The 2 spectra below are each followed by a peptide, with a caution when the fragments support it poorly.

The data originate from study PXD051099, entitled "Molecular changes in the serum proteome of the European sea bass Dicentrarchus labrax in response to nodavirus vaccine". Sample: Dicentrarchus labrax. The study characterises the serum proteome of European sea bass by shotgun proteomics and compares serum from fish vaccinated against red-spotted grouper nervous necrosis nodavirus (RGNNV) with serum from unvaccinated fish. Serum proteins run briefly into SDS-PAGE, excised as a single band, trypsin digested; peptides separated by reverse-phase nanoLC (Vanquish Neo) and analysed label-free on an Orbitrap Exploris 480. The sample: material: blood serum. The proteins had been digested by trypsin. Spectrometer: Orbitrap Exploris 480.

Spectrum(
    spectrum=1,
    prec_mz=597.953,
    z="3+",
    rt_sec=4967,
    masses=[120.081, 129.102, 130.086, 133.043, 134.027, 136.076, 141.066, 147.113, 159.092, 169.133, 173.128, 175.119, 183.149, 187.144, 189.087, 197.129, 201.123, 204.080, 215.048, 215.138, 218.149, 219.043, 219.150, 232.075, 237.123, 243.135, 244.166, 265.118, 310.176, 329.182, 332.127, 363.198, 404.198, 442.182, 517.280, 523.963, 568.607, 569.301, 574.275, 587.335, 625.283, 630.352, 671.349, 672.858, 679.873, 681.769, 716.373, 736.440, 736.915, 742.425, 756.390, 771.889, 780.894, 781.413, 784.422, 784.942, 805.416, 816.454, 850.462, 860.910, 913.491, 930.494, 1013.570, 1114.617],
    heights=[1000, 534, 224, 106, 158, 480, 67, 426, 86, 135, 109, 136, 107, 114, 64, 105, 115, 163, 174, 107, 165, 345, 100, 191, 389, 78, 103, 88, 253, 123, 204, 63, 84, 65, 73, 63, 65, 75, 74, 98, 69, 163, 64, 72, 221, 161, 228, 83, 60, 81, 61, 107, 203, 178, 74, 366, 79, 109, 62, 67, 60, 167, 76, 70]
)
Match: AC(cam)ESTETTKIDFVYK (prob. 75%)
Ions assigned:
- Imm-F, 120.08
- y1-H2O, 129.10
- y1-NH3, 130.09
- Imm-C(cam), 133.04
- Imm-Y, 136.08
- y1, 147.11
- a2, 204.08
- b2, 232.08
- y2, 310.18
- y14^3, 574.28
- y11^2, 672.86
- y12^2, 716.37
- y13-H2O^2, 771.89
- y13^2, 780.89
- y6, 784.42
- y14^2, 860.91
- y8, 1013.57
- y9, 1114.62

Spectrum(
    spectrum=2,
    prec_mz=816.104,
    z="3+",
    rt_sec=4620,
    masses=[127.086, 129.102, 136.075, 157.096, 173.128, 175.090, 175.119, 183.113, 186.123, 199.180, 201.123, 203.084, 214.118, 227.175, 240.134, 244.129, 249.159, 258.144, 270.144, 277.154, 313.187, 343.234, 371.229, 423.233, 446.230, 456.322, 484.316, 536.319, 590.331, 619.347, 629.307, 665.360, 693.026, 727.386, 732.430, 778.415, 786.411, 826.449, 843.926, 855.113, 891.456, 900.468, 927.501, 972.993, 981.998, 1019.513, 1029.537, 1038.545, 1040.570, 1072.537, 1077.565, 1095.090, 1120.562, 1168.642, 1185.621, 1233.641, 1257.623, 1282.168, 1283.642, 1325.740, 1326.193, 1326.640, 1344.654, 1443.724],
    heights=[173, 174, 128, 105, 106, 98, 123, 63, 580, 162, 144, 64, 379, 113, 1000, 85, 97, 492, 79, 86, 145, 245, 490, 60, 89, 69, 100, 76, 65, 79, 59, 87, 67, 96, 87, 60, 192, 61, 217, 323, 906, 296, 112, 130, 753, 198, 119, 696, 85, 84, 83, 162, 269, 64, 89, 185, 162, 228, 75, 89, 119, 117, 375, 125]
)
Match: GSLIIYLDKVSHTQPEEITFR (prob. 75%)
Ions assigned:
- Imm-Y, 136.08
- internal-SL-CO, 173.13
- y1, 175.12
- internal-SL-H2O, 183.11
- internal-LI-CO, 199.18
- internal-SL, 201.12
- internal-LI, 227.18
- b3-H2O, 240.13
- internal-DK, 244.13
- internal-IY-CO, 249.16
- b3, 258.14
- internal-IY, 277.15
- a4, 343.23
- b4, 371.23
- y3, 423.23
- y7^2, 446.23
- b5, 484.32
- y4, 536.32
- y10^2, 629.31
- y5, 665.36
- y13^2, 786.41
- y14^2, 843.93
- y7, 891.46
- y15^2, 900.47
- y16-H2O^2, 972.99
- y16^2, 982.00
- y8, 1019.51
- y17-H2O^2, 1029.54
- y17^2, 1038.55
- y18^2, 1095.09
- y9, 1120.56
- y10, 1257.62
- y11-H2O, 1326.64
- y11, 1344.65
- y12, 1443.72